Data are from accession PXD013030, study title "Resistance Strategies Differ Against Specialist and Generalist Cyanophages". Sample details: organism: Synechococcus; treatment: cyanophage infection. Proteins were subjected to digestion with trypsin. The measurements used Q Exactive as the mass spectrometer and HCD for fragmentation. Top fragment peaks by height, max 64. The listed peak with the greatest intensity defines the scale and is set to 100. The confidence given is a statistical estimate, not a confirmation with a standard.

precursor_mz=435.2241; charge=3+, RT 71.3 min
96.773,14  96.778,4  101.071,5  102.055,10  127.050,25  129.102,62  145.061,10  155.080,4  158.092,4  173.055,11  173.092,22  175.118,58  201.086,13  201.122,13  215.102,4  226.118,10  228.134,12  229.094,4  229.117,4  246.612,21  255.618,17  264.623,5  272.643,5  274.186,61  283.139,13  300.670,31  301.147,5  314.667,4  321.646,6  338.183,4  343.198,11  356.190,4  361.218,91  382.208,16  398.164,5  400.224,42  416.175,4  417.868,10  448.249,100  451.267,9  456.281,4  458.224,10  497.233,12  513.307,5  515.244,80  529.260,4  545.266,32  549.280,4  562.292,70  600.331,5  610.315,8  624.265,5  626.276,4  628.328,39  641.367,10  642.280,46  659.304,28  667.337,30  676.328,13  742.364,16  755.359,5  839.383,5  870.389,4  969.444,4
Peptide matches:
  GDKVDLNNSSVR | 99%
Mods: none
Elemental formula: C52H90N18O21
Theoretical neutral mass: 1302.6528 Da
Mass error: -1.8 ppm
Cleavages seen: 9 of 11
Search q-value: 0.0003
Order not fixed by the main ion series: G1-D2, V4-D5
Ion assignments: 145.06 -> a2, 158.09 -> y1-NH3, 173.06 -> b2, 175.12 -> y1, 201.12 -> int(DL-CO), 215.10 -> int(VD), 228.13 -> int(LN), 229.09 -> int(NN), 229.12 -> int(DL), 272.64 -> y5-H2O²⁺, 274.19 -> y2, 283.14 -> b3-H2O, 301.15 -> b3, 314.67 -> b6²⁺, 343.20 -> int(DKV), 361.22 -> y3, 382.21 -> b4-H2O, 448.25 -> y4, 456.28 -> int(KVDL), 458.22 -> int(DKVD), 497.23 -> b5-H2O, 515.24 -> b5, 545.27 -> y5-NH3, 562.29 -> y5, 600.33 -> a6, 610.32 -> b6-H2O, 628.33 -> b6, 659.30 -> y6-NH3, 676.33 -> y6, 742.36 -> b7, 839.38 -> b8-NH3